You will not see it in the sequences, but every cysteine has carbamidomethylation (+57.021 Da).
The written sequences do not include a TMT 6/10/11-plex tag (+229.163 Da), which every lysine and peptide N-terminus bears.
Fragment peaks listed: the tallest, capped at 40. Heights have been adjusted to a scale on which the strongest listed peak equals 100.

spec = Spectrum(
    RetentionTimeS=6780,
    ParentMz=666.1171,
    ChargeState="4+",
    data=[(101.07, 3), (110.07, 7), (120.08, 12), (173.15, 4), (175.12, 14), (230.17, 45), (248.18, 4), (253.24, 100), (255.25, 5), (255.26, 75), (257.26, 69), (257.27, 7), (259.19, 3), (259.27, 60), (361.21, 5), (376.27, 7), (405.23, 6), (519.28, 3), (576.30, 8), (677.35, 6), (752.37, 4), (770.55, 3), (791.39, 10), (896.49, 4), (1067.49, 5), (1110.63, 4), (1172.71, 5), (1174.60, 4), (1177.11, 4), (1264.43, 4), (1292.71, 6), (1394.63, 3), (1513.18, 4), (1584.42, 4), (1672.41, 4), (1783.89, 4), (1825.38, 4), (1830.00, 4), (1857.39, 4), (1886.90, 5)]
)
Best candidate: MTGGTNFEQKKAFEMVR
How sure: 90%
Close rivals: none in contention
Elemental formula: C109[13C]12H196N27[15N]3O32S2 | Theoretical neutral mass: 2660.4387 Da | Bonds covered: 9 of 16 | From protein: Dyp-type peroxidase C-terminal domain-containing protein (MGAL_10B038734, A0A8B6GYJ9) | Protein positions: 298-314
Fragment matches: 175.12 is y1; 405.23 is y3; 752.37 is y6; 361.21 is b1; 519.28 is b3; 576.30 is b4; 677.35 is b5; 791.39 is b6; 1067.49 is b8; 101.07 is imm(Q); 120.08 is imm(F); 230.17 is tag ion

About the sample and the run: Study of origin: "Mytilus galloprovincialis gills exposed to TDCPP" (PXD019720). Biological source: Mytilus galloprovincialis. Protease for the digest: trypsin. The instrument used was LTQ Orbitrap Elite.